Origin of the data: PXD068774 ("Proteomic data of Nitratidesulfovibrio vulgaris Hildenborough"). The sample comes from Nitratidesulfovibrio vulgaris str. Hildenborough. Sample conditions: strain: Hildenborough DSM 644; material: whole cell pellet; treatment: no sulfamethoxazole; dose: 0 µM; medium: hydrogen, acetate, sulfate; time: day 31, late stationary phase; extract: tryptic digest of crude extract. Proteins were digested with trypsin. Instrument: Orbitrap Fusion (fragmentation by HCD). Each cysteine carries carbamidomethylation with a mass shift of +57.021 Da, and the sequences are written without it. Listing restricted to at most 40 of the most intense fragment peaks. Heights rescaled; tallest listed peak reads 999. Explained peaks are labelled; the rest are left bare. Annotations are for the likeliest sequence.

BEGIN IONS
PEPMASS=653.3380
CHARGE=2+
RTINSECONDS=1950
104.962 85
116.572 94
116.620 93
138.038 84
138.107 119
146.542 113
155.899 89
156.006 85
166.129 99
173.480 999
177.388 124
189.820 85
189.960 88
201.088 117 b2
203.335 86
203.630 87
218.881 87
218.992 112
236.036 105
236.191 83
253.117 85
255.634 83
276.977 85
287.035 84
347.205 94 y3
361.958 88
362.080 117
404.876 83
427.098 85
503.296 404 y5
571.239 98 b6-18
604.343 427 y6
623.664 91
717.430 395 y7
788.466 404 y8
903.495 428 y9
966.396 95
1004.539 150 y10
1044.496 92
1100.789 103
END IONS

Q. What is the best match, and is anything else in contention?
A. EATTDALTGVATR
P(correct): 99%